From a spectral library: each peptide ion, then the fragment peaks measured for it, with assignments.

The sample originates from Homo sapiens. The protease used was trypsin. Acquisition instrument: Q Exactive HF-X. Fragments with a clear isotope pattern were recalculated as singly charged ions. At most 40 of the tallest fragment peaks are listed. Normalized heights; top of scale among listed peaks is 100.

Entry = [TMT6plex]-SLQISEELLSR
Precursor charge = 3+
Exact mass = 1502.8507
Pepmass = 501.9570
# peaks
101.071 ... 12 Q immonium
102.055 ... 12 E immonium
110.071 ... 5
120.081 ... 6
158.093 ... 8 y(1)-NH3
158.613 ... 6
175.119 ... 29 y(1)
189.087 ... 11 internal-SE-CO
197.129 ... 6
215.140 ... 6 internal-EL-CO
217.082 ... 16 internal-SE
230.171 ... 24 tag ion
243.134 ... 6 internal-EL
245.125 ... 12 y(2)-NH3
259.093 ... 8 internal-EE
262.152 ... 19 y(2)
301.208 ... 5
317.203 ... 32 b(1)
346.125 ... 13 internal-SEE
358.209 ... 7 y(3)-NH3
375.236 ... 21 y(3)
388.240 ... 7
389.243 ... 16
402.292 ... 15 a(2)
430.287 ... 62 b(2)
447.314 ... 37
459.209 ... 5 internal-ISEE
474.333 ... 8
488.320 ... 24 y(4)
530.351 ... 18 a(3)
558.346 ... 100 b(3)
599.353 ... 6 y(5)-H2O
617.363 ... 25 y(5)
626.409 ... 7
671.430 ... 12 b(4)
728.396 ... 5 y(6)-H2O
740.450 ... 6 b(5)-H2O
746.406 ... 17 y(6)
758.463 ... 6 b(5)
833.438 ... 28 y(7)
Conf.: 0.99

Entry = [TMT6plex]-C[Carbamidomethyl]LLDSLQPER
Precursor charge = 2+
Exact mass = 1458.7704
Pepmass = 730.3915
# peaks
101.071 ... 9 Q immonium
102.055 ... 9 E immonium
110.072 ... 36
120.081 ... 15
136.076 ... 16
158.093 ... 6 y(1)-NH3
173.150 ... 8
175.119 ... 42 y(1)
176.160 ... 6
186.154 ... 6
188.160 ... 7
199.108 ... 6
212.104 ... 9
227.103 ... 10
230.171 ... 100 tag ion
248.182 ... 12
269.125 ... 8
317.203 ... 7
361.212 ... 7
362.206 ... 13 a(1)
376.277 ... 25
384.189 ... 19 y(3)-NH3
390.202 ... 21 b(1)
401.216 ... 12 y(3)
430.287 ... 11
477.325 ... 14
503.287 ... 11 b(2)
543.372 ... 10
600.393 ... 19
605.333 ... 13
606.367 ... 13
616.372 ... 6 b(3)
713.478 ... 9
818.430 ... 14 b(5)
858.453 ... 6
931.515 ... 8 b(6)
1059.578 ... 11 b(7)
1301.652 ... 12
1304.661 ... 26
1459.781 ... 77 precursor
Conf.: 0.99

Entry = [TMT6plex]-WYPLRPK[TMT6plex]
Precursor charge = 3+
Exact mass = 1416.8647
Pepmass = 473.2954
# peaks
120.081 ... 1
136.076 ... 1 Y immonium
155.126 ... 1
173.150 ... 5
175.157 ... 1
176.160 ... 3
186.153 ... 2
188.160 ... 2
214.574 ... 2
230.171 ... 100 tag ion
244.166 ... 1
298.177 ... 1
301.187 ... 2
313.244 ... 5
315.204 ... 4
316.201 ... 11
318.213 ... 9
319.210 ... 11
330.271 ... 8
376.277 ... 76 y(1)
386.261 ... 6
416.251 ... 3 b(1)
455.319 ... 8 y(2)-H2O
551.319 ... 2 a(2)
579.314 ... 7 b(2)
822.542 ... 1 y(5)-NH3
839.569 ... 2 y(5)
1002.632 ... 2 y(6)
1060.614 ... 2
1103.620 ... 2
1109.639 ... 2
1188.711 ... 1
1259.745 ... 3
1262.756 ... 8
1418.876 ... 3
Conf.: 0.90

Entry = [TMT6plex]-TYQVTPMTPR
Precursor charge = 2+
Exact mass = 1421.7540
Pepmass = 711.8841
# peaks
110.072 ... 13
112.087 ... 9 R-NH3 immonium
136.076 ... 8 Y immonium
158.093 ... 13 y(1)-NH3
170.082 ... 9
173.150 ... 11
175.120 ... 43 y(1)
186.154 ... 8
188.160 ... 9
198.077 ... 18
230.171 ... 100 tag ion
255.146 ... 25 y(2)-NH3
272.173 ... 14 y(2)
273.213 ... 14
285.120 ... 9
301.208 ... 27
303.131 ... 7
303.224 ... 9 a(1)
330.149 ... 9 internal-TPM
331.219 ... 18 b(1)
376.277 ... 10
414.293 ... 15
494.283 ... 11 b(2)
501.325 ... 18
594.302 ... 35
601.315 ... 9 y(5)
622.342 ... 23 b(3)
646.363 ... 14
721.411 ... 15 b(4)
773.495 ... 11
804.447 ... 9 b(5)-H2O
822.459 ... 23 b(5)
1092.556 ... 10 y(9)
1129.666 ... 8
1223.622 ... 11
1264.628 ... 18
1267.644 ... 37
1358.753 ... 38
1378.742 ... 19
1404.747 ... 7
Conf.: 0.99

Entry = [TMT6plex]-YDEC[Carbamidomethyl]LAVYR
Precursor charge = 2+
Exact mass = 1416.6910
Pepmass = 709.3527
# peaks
102.055 ... 6 E immonium
110.072 ... 26
112.087 ... 7 R-NH3 immonium
116.071 ... 5
120.081 ... 11
133.043 ... 8 C(cam) immonium
136.076 ... 30 Y immonium
158.093 ... 11 y(1)-NH3
173.150 ... 8
175.120 ... 52 y(1)
176.160 ... 6
186.154 ... 7
188.160 ... 9
206.093 ... 7
214.240 ... 6
230.171 ... 100 tag ion
254.161 ... 5
321.157 ... 17 y(2)-NH3
338.183 ... 6 y(2)
345.161 ... 7 internal-C[Carbamidomethyl]LA
365.240 ... 7 a(1)
376.277 ... 18
393.235 ... 5 b(1)
508.263 ... 18 b(2)
637.305 ... 13 b(3)
654.331 ... 5
769.342 ... 5 a(4)
782.408 ... 5
797.337 ... 12 b(4)
798.339 ... 16
910.435 ... 9
911.440 ... 18
981.458 ... 8 b(6)
982.461 ... 19
1026.478 ... 9
1081.530 ... 6
1165.659 ... 5
1189.542 ... 6
1261.579 ... 57
1418.707 ... 57
Conf.: 0.99

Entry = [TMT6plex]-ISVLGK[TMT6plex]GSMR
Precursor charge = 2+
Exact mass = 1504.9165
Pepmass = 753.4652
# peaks
110.072 ... 3
112.087 ... 1 R-NH3 immonium
155.126 ... 2
156.124 ... 2
158.137 ... 1
173.150 ... 3
175.119 ... 9 y(1)
186.153 ... 1
188.160 ... 1
230.171 ... 31 tag ion
315.260 ... 9 a(1)
343.255 ... 9 b(1)
351.732 ... 1
430.287 ... 6 b(2)
450.214 ... 1 y(4)
501.361 ... 2 a(3)
529.356 ... 3 b(3)
642.441 ... 2 b(4)
744.462 ... 3 precursor-H2O^2
847.470 ... 2 y(6)-NH3
864.495 ... 3 y(6)
977.580 ... 4 y(7)
1059.665 ... 2
1076.649 ... 2 y(8)
1146.653 ... 3 y(9)-NH3
1158.735 ... 2
1163.680 ... 12 y(9)
1200.775 ... 2 b(8)
1276.765 ... 4
1331.780 ... 5
1333.784 ... 6
1347.800 ... 13
1349.825 ... 6
1350.809 ... 30
1445.896 ... 7
1463.905 ... 2
1475.918 ... 2
1488.903 ... 18
1505.929 ... 100 precursor
1557.877 ... 2
Conf.: 0.99